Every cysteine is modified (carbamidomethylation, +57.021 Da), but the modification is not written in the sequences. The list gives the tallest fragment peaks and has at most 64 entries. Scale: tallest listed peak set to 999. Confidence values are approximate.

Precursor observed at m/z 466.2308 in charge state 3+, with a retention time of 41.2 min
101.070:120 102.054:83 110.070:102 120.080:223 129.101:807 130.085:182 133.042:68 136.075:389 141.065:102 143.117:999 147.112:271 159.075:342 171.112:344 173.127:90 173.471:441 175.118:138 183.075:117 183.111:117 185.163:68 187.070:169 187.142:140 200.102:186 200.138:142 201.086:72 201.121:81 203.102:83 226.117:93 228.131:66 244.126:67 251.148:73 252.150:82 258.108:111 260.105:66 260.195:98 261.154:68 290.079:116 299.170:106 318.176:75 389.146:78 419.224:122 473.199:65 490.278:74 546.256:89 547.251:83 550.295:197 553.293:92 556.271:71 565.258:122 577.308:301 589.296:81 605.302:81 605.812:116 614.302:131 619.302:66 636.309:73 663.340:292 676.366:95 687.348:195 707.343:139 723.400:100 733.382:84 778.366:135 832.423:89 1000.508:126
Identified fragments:
147.112: y1
553.293: y4
723.400: y6
556.271: y9 2+
605.812: y10 2+
187.070: b2
129.101: y1-H2O
130.085: y1-NH3
159.075: a2
102.054: imm. E
133.042: imm. C(cam)
136.075: imm. Y
Best match: DAVCEVAVDYKK
Certainty: 0.90
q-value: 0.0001
Organism: Labeo rohita
Measured neutral mass: 1395.671 Da
Order taken from the database: D1-A2, C4-V6, A7-V8, D9-K11
Further peaks fit a co-eluting peptide: VAQVAEIHFQQK/3 at m/z 466.59, with b2 171.112, b3 299.170, y4 550.295, y5 687.348, y8 1000.508

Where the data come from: Organism: Labeo rohita. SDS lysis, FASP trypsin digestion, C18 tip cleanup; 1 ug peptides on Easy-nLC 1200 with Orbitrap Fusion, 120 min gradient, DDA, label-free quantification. Recorded for this sample: material: intestine tissue; treatment: vehicle (PBS injection); time: 48 hours post infection. The protein sample was treated with trypsin for digestion. These are HCD spectra acquired on Orbitrap Fusion.